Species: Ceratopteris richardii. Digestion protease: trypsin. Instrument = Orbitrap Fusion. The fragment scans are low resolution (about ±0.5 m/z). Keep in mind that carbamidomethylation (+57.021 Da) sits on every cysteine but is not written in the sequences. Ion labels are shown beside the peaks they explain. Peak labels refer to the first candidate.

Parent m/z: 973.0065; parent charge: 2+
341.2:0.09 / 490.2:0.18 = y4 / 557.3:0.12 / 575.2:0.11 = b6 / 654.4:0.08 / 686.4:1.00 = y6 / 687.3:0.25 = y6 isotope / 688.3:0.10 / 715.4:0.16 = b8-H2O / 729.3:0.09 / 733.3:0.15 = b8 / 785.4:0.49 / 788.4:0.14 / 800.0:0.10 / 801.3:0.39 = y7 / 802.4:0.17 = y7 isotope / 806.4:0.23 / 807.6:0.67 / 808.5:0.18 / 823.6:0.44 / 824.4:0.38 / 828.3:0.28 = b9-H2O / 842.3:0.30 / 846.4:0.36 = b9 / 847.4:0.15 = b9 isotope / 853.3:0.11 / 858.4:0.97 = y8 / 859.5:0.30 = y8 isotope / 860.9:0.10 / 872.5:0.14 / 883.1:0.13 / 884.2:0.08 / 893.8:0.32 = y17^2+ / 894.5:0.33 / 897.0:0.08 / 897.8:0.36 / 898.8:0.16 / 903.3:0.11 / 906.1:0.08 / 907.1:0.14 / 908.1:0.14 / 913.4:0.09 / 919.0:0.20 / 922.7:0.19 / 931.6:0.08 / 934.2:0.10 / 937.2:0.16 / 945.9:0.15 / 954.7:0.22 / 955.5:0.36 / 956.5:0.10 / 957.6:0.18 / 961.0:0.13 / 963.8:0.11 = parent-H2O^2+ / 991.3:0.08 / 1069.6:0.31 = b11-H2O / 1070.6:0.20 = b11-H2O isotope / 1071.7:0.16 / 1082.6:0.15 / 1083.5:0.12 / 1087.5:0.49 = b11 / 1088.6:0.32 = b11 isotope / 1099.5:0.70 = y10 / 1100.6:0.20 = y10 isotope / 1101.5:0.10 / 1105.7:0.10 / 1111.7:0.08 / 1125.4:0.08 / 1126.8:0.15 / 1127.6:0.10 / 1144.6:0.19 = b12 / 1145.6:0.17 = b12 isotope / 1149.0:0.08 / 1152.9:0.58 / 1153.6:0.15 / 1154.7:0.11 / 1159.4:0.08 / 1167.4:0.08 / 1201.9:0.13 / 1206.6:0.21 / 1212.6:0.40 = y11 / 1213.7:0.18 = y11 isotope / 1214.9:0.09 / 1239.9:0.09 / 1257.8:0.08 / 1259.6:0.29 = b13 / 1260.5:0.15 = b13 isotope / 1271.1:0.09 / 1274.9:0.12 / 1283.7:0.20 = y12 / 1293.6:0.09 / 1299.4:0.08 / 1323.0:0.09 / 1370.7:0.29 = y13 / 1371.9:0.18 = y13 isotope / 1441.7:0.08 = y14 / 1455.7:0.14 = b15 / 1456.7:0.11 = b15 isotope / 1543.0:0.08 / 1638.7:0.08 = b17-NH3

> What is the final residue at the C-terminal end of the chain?
That is arginine (R).

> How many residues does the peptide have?
19 residues in total.

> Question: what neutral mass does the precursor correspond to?
A neutral mass of 1943.998 Da follows from (m/z − 1.00728) × 2.

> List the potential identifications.
ASPTFASAIQIGDPVSIDR [99%]

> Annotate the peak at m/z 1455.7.
m/z 1455.7 is due to b15, that is, the first 15 residues (ASPTFASAIQIGDPV), charge 1+.

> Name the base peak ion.
The peak at m/z 686.4 comes from y6, that is, the last 6 residues (PVSIDR), charge 1+.

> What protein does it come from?
threonine synthase (KP509_12G064000, A0A8T2TPH7), residues 459 to 477.

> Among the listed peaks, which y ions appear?
y4, y6, y7, y8, y10, y11, y12, y13, y14 and y17.